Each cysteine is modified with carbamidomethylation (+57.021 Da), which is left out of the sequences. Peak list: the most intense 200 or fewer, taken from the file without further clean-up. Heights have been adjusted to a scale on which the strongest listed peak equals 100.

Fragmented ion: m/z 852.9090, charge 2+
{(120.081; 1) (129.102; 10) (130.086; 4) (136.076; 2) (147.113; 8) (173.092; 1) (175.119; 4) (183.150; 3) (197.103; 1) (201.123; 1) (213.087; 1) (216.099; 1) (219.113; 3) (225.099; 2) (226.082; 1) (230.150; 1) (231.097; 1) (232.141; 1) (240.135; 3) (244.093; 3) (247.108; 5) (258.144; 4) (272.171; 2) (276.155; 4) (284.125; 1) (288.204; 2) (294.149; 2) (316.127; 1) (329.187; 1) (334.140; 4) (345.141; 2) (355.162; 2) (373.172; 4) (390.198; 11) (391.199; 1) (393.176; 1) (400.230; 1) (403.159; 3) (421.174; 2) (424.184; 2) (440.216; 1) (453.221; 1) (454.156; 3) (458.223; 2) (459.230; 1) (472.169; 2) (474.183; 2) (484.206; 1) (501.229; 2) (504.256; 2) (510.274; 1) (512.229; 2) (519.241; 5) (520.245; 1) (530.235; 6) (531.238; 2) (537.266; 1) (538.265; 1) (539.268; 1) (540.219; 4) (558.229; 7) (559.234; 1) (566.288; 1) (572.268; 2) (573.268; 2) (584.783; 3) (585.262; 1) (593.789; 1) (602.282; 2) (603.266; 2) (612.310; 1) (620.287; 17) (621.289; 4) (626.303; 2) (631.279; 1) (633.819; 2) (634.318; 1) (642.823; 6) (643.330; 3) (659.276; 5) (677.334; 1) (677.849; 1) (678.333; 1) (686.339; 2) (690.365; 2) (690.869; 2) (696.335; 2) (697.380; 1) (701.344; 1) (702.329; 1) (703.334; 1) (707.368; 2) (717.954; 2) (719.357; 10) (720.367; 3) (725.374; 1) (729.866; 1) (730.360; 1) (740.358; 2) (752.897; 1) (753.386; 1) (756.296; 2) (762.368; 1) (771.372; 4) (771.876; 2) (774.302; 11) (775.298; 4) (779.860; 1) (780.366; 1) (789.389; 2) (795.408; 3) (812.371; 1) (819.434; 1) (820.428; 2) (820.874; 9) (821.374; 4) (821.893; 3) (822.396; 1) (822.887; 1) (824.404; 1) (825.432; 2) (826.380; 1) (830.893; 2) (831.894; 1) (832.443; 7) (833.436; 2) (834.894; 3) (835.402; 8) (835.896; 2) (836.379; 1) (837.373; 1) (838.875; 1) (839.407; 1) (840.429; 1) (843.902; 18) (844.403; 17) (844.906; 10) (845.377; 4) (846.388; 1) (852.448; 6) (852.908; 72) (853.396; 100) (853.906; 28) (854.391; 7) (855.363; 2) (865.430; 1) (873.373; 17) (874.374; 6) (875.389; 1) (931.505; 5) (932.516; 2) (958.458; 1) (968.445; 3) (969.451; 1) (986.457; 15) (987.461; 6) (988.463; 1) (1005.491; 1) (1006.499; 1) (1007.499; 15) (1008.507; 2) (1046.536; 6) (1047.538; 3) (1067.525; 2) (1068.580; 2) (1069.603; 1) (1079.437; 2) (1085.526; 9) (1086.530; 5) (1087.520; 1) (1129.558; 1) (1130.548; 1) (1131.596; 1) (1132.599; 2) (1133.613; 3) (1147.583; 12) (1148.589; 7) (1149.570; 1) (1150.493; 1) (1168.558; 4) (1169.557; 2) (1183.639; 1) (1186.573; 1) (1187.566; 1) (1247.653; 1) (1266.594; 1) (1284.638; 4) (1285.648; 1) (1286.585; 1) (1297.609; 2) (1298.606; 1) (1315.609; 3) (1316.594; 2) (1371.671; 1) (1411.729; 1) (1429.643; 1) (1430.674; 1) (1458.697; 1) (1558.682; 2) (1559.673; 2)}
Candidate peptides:
1. (+26)-YGSSHTDVIVTENEK, probability 65%
Assigned peaks:
mz,ion
129.102,y1-H2O+
130.086,y1-NH3+
136.076,imm. Y
147.113,y1+
197.103,int SH-CO
201.123,int VT
213.087,int TE-H2O
216.099,int EN-CO
219.113,a2+
225.099,int SH
226.082,int EN-H2O
231.097,int TE
244.093,int EN
247.108,b2+
258.144,y2-H2O+
276.155,y2+
316.127,b3-H2O+
334.140,b3+
345.141,int TEN
373.172,y3-NH3+
390.198,y3+
391.199,y3+ isotope
393.176,a4+
403.159,b4-H2O+
421.174,b4+
474.183,int TENE
501.229,y4-H2O+
519.241,y4+
520.245,y4+ isotope
530.235,a5+
531.238,a5+ isotope
540.219,b5-H2O+
558.229,b5+
559.234,b5+ isotope
584.783,b11-H2O++
593.789,b11++
602.282,y5-H2O+
603.266,y5-NH3+
620.287,y5+
621.289,y5+ isotope
631.279,a6+
633.819,y11-H2O++
634.318,y11-H2O++ isotope
642.823,y11++
643.330,y11++ isotope
659.276,b6+
677.334,y12-H2O++
686.339,y12++
701.344,y6-H2O+
702.329,y6-NH3+
719.357,y6+
720.367,y6+ isotope
756.296,b7-H2O+
774.302,b7+
775.298,b7+ isotope
779.860,b14++
780.366,b14++ isotope
832.443,y7+
843.902,precursor-H2O++
844.403,precursor-H2O++ isotope
844.906,precursor-H2O++ 2nd isotope
845.377,a8+
846.388,a8+ isotope
852.908,precursor++
855.363,b8-H2O+
873.373,b8+
874.374,b8+ isotope
931.505,y8+
932.516,y8+ isotope
958.458,a9+
968.445,b9-H2O+
969.451,b9-H2O+ isotope
986.457,b9+
987.461,b9+ isotope
988.463,b9+ 2nd isotope
1046.536,y9+
1047.538,y9+ isotope
1067.525,b10-H2O+
1085.526,b10+
1086.530,b10+ isotope
1130.548,y10-NH3+
1147.583,y10+
1148.589,y10+ isotope
1168.558,b11-H2O+
1169.557,b11-H2O+ isotope
1186.573,b11+
1284.638,y11+
1285.648,y11+ isotope
1297.609,b12-H2O+
1298.606,b12-H2O+ isotope
1315.609,b12+
1371.671,y12+
1458.697,y13+

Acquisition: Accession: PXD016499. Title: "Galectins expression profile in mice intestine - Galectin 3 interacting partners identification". Organism: Mus musculus. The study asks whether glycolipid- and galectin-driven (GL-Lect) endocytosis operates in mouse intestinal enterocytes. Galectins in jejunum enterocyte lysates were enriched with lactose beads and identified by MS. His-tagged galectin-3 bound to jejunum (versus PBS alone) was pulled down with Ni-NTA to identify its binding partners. Sample details: strain: C57BL/6; material: jejunum enterocytes. The protease here was trypsin. Spectra were acquired by HCD fragmentation.